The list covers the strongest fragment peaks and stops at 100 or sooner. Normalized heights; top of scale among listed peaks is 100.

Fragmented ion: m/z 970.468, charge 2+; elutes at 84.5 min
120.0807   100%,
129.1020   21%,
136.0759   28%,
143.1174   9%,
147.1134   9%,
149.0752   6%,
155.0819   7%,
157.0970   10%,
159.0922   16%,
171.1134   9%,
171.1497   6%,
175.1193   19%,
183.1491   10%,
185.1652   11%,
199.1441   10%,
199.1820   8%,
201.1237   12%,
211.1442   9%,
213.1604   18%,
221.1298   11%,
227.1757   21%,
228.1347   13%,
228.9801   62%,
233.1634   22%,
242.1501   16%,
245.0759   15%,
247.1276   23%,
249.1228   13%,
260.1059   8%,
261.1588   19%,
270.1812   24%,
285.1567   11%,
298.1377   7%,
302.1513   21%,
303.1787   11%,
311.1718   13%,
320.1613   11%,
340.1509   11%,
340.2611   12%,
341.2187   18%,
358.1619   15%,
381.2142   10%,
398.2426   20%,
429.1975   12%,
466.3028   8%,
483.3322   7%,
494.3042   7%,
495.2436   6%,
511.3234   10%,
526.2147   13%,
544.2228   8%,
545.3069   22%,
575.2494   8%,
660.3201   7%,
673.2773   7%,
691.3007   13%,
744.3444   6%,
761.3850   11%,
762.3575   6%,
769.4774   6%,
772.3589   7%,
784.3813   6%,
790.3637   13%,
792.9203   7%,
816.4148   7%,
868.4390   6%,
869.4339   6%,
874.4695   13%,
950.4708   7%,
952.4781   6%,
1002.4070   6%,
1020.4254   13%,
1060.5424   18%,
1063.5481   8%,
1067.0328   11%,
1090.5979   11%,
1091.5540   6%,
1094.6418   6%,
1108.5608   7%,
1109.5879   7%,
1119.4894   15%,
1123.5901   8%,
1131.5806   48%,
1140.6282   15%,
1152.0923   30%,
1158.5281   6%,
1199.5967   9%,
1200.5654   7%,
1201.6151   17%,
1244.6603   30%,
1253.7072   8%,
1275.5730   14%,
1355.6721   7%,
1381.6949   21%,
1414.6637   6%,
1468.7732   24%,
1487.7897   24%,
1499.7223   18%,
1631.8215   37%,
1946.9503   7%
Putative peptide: EDLADFVDDVVGVATFLD - 90%
Mods: none
Molecular formula: C87H130N18O32
Theoretical neutral mass: 1938.9099 Da
Explained intensity: 24%
Backbone bonds with an ion: 11 of 17
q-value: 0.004
Neutral mass: 1938.921 Da
Termini: one end was not made by the enzyme
Residues the ladder does not order: E1-D2, V11-G12, V13-A14, T15-F16, L17-D18
Peak annotations: 120.0807: imm(F); 247.1276: y2; 302.1513: internal ATF-H2O; 245.0759: b2; 358.1619: b3; 1119.4894: b10; 1275.5730: b12; 228.1347: internal GVA; 526.2147: b5-H2O; 1020.4254: b9; 790.3637: b7; 691.3007: b6; 429.1975: b4; 320.1613: internal ATF; 340.1509: b3-H2O; 544.2228: b5; 673.2773: b6-H2O; 1200.5654: b11-H2O; 772.3589: b7-H2O; 1002.4070: b9-H2O; 495.2436: y4

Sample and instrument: Recorded for this sample: organism: Metallosphaera javensis; material: whole cells; treatment: none (host monoculture). The proteins were cleaved with trypsin. Acquisition: HCD on Orbitrap Exploris 480.